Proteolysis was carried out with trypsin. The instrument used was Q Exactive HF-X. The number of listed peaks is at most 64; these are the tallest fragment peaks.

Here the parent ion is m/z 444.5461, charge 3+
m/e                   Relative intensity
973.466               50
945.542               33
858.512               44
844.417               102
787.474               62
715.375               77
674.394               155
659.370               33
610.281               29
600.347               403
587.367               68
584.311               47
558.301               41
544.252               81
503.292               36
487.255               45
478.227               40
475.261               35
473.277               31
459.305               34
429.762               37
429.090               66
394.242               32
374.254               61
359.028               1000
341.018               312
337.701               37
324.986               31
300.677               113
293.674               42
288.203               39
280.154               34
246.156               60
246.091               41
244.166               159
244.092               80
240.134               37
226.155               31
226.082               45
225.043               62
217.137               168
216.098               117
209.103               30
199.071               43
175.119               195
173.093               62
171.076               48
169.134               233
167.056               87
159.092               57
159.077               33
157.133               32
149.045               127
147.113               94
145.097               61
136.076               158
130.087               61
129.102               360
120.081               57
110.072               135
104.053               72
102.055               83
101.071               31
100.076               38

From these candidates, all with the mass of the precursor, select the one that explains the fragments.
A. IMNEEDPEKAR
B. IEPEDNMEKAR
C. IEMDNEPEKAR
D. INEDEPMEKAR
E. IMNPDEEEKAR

Option A. Matching the b and y ions to the spectrum gives 10 for A, 4 for B, 6 for C, 4 for D and 6 for E.

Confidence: 99%
Peak labels:
102.055: Imm-E
104.053: Imm-M
175.119: y1
217.137: a2
246.156: y2
300.677: y5^2+
374.254: y3
478.227: y8-H2O^2+
503.292: y4
544.252: y9^2+
600.347: y5
715.375: y6
844.417: y7
973.466: y8
Likely interfering peptide: ATNTSALSGAGVKR/3 at m/z 444.91, with b2 173.093, y4 459.305, y6 587.367, y7 674.394, y8 787.474, y9 858.512, y10 945.542